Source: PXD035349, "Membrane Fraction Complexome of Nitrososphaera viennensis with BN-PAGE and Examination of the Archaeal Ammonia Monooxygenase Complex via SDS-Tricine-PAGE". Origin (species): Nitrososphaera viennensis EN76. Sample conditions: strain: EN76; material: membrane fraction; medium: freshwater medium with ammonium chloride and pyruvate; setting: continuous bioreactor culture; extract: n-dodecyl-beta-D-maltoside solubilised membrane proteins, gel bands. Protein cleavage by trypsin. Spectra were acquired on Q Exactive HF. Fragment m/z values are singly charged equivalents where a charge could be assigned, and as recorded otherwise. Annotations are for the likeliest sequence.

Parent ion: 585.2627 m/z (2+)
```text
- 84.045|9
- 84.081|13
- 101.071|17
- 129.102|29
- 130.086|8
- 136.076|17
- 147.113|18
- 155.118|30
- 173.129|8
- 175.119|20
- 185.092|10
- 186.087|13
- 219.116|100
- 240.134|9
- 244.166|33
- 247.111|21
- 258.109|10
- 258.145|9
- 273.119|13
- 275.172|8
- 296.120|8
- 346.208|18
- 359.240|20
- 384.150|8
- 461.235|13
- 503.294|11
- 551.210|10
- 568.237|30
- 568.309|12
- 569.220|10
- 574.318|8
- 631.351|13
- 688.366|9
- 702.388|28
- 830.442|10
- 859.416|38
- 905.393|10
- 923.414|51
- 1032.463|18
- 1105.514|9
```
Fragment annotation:
- a2, 219.116
- y8, 923.414
- y8-CH4SO, 859.416
- y1-H2O, 129.102
- b2, 247.111
- y1, 147.113
- y3, 346.208
- immonium Q, 101.071
- immonium K-NH3, 84.081
- y4, 461.235
- y2-NH3, 258.145
- immonium Q-NH3, 84.045
- y1-NH3, 130.086
- y5, 574.318
- y2, 275.172
Ranked matches:
1. M(+15.99)VSDM(+15.99)LDAQK | 0.99
Calculated mass: 1168.5104 Da
Error: +0.4 ppm
Explained intensity: 50%
Backbone bonds with an ion: 6 of 9
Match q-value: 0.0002
Source protein: histidine kinase (NVIE_026350, A0A060HK76)
Location: 601-610
Organism: Nitrososphaera viennensis
Neutral mass: 1168.511 Da